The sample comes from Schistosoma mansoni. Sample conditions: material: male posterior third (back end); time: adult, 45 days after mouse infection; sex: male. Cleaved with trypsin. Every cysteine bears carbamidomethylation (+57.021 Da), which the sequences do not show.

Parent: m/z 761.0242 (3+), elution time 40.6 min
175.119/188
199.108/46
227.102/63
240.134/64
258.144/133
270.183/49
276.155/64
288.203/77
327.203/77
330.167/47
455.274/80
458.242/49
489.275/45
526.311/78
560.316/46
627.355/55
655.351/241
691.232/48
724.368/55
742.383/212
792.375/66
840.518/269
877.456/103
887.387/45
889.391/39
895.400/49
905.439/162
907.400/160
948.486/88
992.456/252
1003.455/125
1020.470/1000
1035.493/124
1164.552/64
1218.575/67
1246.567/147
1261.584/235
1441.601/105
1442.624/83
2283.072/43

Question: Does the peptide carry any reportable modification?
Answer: No, none to report.

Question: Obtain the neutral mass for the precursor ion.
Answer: Result 2280.051 Da; calc: (m/z − 1.00728) × 3.

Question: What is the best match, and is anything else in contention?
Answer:
* RAGVAAESYDPEKDDTSNVEK, 0.99

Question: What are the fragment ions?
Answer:
int PE-CO: 199.108
int PE: 227.102
y2-H2O: 258.144
y2: 276.155
y6-H2O^2: 330.167
b5: 455.274
y4: 489.275
b6: 526.311
a7: 627.355
b7: 655.351
b8-H2O: 724.368
b8: 742.383
y7: 792.375
a9: 877.456
y8-H2O: 889.391
b9: 905.439
y8: 907.400
b19^2: 1003.455
b10: 1020.470
y9: 1035.493
y10: 1164.552
a12: 1218.575
b12: 1246.567
y11: 1261.584

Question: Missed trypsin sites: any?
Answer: Uncut after R1 and K13; total 2.

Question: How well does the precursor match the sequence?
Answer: Calculation gives m/z 761.0241, hence an error of +0.1 ppm.

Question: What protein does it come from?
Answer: cAMP-dependent protein kinase type II regulatory subunit (G4LV34), residues 77 to 97.